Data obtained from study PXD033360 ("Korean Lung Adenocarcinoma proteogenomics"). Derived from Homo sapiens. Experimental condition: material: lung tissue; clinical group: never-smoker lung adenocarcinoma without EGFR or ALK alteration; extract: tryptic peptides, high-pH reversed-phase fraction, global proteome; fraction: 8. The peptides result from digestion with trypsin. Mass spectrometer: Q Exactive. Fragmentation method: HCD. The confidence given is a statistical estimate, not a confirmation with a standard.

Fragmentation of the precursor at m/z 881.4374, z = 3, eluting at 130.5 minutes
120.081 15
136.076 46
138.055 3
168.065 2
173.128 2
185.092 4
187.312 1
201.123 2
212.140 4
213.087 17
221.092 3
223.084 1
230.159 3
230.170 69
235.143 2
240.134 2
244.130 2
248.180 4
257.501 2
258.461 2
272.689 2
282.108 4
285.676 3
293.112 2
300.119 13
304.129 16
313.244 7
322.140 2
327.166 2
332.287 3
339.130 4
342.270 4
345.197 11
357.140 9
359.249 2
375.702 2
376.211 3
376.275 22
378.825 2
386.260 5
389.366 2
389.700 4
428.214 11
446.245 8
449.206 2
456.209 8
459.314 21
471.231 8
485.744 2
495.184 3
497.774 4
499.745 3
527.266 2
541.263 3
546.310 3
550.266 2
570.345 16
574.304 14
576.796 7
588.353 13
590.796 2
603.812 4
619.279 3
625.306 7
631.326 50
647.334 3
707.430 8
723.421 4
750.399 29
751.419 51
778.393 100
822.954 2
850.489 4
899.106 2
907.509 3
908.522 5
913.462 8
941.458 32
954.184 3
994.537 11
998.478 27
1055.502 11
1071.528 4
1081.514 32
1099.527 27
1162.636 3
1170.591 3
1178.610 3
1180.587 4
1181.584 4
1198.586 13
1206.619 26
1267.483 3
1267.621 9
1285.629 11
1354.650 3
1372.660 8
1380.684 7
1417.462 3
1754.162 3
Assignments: y(1) +K[TMT6plex] at 376.28, b(1) +[TMT6plex]-D at 345.20, b(2) +T at 446.25, b(3) +Q at 574.30, b(4) +G at 631.33, b(5) +F at 778.39, b(6) +Y at 941.46, b(7) +G at 998.48, b(8) +T at 1099.53, b(9) +V at 1198.59, b(10) +S at 1285.63, b(11) +S at 1372.66, y(1)-17 at 359.25, y(2)-64 at 459.31, y(3)-64 at 588.35, y(4)-64 at 751.42, y(5)-64 at 850.49, y(6)-64 at 907.51, y(7)-64 at 994.54, y(9)-64 at 1206.62, y(11)-64 at 1380.68, b(8)-18 at 1081.51, b(9)-18 at 1180.59, b(10)-18 at 1267.62, b(11)-18 at 1354.65, a(3) at 546.31, a(5) at 750.40, a(6) at 913.46, a(8) at 1071.53, TV-28 internal at 173.13, SP internal at 185.09, TV internal at 201.12, PD internal at 213.09, YG internal at 221.09, SGV internal at 244.13, SPD-18 internal at 282.11, YE internal at 293.11, SPD internal at 300.12, YGT-18 internal at 304.13, YGT internal at 322.14, PDSG internal at 357.14, GVYE internal at 449.21, PDSGV internal at 456.21, imm. F at 120.08, imm. Y at 136.08, intact tag at 230.17, b(9)-18 M+1 at 1181.58
Top candidate: [TMT6plex]-DTQGFYGTVSSPDSGVYEM[Oxidation]K[TMT6plex]
How sure: moderate
Close rivals: [TMT6plex]-DTQGFYGTVSSP[Oxidation]DSGVYEMK[TMT6plex] - very weak
Observed mass: 2641.290 Da